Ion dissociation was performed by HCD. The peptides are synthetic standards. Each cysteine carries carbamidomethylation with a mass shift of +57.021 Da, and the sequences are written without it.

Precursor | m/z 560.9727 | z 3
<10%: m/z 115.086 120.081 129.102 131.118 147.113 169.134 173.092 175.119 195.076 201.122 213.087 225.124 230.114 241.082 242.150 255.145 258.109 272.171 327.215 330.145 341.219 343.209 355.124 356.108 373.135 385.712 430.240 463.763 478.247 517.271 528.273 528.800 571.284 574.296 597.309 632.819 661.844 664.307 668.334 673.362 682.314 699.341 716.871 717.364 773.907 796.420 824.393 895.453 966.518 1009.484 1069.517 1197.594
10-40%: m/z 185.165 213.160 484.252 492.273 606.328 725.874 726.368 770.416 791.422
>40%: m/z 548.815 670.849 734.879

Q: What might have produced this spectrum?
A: VLQEDLGRPVGSSAPR [very strong]

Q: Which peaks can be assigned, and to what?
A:
734.879 → y14^2
670.849 → y13^2
548.815 → y11^2
606.328 → y12^2
726.368 → y14-NH3^2
185.165 → a2
492.273 → y10^2
791.422 → y15^2
770.416 → y8
725.874 → y14-H2O^2
213.160 → b2
574.296 → y6
255.145 → y2-NH3
661.844 → y13-H2O^2
242.150 → internal LQ
175.119 → y1
341.219 → b3
258.109 → internal QE
272.171 → y2
430.240 → y4
463.763 → y9^2
385.712 → y8^2
966.518 → y10-NH3
673.362 → y7
517.271 → y5
230.114 → internal QE-CO
373.135 → internal QED
327.215 → internal LGR
355.124 → internal QED-H2O
343.209 → y3

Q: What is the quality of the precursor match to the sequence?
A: The deviation from the calculated m/z of 560.9724 is +0.5 ppm.

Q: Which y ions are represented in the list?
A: y1, y2, y3, y4, y5, y6, y7, y8, y9, y10, y11, y12, y13, y14 and y15.